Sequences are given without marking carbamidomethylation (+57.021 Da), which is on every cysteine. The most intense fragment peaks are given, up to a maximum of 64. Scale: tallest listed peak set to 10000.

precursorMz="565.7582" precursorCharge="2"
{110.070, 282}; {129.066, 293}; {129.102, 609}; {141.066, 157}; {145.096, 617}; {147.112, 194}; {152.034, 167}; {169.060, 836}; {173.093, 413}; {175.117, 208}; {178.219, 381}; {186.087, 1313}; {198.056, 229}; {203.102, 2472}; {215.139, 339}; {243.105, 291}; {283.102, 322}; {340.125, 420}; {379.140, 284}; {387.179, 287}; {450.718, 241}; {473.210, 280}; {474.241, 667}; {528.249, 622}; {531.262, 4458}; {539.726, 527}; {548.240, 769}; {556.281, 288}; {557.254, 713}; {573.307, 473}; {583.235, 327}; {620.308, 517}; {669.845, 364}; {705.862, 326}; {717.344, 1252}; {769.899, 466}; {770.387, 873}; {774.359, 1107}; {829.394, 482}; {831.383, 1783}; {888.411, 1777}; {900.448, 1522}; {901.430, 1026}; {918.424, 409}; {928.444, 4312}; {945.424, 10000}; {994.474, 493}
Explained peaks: 175.117: y1 +R; 474.241: y4 +GQN; 531.262: y5 +G; 717.344: y6 +W; 774.359: y7 +G; 831.383: y8 +G; 888.411: y9 +G; 945.424: y10 +G; 473.210: y10++; 186.087: b2 +GQ; 243.105: b3 +G; 169.060: b2-NH3; 283.102: b4-NH3; 340.125: b5-NH3; 583.235: b7-NH3
Candidates:
#1 GQGGGGWGGQNR [99%]
Mods: none | Monoisotopic mass: 1129.5013 Da | Error: +0.5 ppm | Cleavages seen: 8 of 11 | Source protein: Heterogeneous nuclear ribonucleoprotein 87F (Hrb87F, P48810) | Residues: 220-231 | Measured neutral mass: 1129.502 Da

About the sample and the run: The sample is from Drosophila melanogaster. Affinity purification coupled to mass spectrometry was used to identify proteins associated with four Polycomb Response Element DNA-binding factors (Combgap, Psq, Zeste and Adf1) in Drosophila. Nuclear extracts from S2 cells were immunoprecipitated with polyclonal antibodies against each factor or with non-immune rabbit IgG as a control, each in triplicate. Conditions of this sample: strain: S2 cells; material: nuclear extract; extract: immunoprecipitation eluate. Proteins were cut into peptides with trypsin. The peptides were measured on Orbitrap Fusion Lumos.